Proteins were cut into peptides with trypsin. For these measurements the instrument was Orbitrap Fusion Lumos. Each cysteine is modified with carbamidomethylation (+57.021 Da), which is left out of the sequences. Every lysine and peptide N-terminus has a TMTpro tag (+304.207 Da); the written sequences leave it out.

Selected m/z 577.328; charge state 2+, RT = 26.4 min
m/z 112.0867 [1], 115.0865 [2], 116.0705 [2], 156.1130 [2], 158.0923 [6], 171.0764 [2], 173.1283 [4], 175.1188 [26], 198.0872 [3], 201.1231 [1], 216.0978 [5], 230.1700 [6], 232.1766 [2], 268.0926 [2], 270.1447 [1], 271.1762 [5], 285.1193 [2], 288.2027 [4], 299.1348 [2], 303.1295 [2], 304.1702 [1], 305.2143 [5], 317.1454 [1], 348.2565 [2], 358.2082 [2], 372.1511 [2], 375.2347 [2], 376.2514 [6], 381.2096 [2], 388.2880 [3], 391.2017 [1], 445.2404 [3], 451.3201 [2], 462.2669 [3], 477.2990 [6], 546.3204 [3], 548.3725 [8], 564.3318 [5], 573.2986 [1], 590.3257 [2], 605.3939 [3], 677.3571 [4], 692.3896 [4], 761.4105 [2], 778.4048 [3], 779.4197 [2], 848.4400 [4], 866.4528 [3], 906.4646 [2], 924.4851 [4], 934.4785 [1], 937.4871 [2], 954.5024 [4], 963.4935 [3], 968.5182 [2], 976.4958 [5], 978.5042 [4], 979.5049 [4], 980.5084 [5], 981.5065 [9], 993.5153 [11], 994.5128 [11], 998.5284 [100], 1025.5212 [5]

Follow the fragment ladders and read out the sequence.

The precursor, m/z 577.328 with charge state 2+, has neutral mass 1152.641 Da.

y-ion ladder, read starting at the C-terminus, from H2O plus a proton (19.018):
y1 175.1188: +156.1010 = R
y2 288.2027: +113.0839 = L/I
y3 375.2347: +87.0320 = S
y4 462.2669: +87.0322 = S
y5 590.3257: +128.0588 = Q
y6 677.3571: +87.0314 = S
y7 778.4048: +101.0477 = T
Remainder from the last y ion to MH+: 375.24 = A with the terminal +304.21

b series (read from the N-terminus; start 1.007, a proton):
b1 376.2514: +375.2441 = A with the terminal +304.21
b2 477.2990: +101.0476 = T
b3 564.3318: +87.0328 = S
b4 692.3896: +128.0578 = Q
b5 779.4197: +87.0301 = S
b6 866.4528: +87.0331 = S
Interval from the last b ion to the full peptide (MH+ less H2O): 269.19 = a gap that could be L/I + R

Peptide match ATSQSSIR; calc. mass 1152.642 Da. Telling L from I takes more than these masses.

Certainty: near certain, 99%
Assignments:
112.0867  imm R-NH3
158.0923  y1-NH3
175.1188  y1
271.1762  y2-NH3
285.1193  internal-SQS-H2O
288.2027  y2
299.1348  internal-TSQ-H2O
303.1295  internal-SQS
305.2143  whole tag
317.1454  internal-TSQ
348.2565  a1
358.2082  y3-NH3
375.2347  y3
376.2514  b1
445.2404  y4-NH3
462.2669  y4
477.2990  b2
546.3204  b3-H2O
564.3318  b3
573.2986  y5-NH3
590.3257  y5
677.3571  y6
692.3896  b4
761.4105  b5-H2O
778.4048  y7
779.4197  b5
848.4400  b6-H2O
866.4528  b6